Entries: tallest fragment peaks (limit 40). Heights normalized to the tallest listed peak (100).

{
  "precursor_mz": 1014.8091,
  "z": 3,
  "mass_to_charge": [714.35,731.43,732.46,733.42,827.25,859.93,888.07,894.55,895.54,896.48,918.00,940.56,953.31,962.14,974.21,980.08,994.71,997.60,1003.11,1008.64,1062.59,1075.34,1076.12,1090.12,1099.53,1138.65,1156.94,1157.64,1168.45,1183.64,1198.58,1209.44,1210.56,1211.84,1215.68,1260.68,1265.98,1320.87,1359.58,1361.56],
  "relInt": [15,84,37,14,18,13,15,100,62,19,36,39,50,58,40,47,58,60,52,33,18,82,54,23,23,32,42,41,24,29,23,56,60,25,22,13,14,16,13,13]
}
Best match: [+42.0106]-WNYDGSSTGQAPGEDSEVILYPQAIFR
Est. probability: 35%
Alternative assignments: another sequence or form - 65%
Neutral mass: 3041.405 Da
Interpreted peaks: 714.35 [y6-NH3] | 731.43 [y6] | 732.46 [y6 13C] | 859.93 [y15-H2O^2] | 894.55 [y7] | 895.54 [y7 13C] | 953.31 [b8 or y17^2] | 962.14 [b18^2] | 1075.34 [b20^2] | 1138.65 [b10] | 1156.94 [b21^2] | 1209.44 [b11] | 1211.84 [y23^2] | 1361.56 [b25^2]

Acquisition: Organism of origin: Arabidopsis thaliana. Proteolytic enzyme: trypsin. The instrument was LTQ Orbitrap Velos. Expect fragment mass errors of up to 0.5 m/z.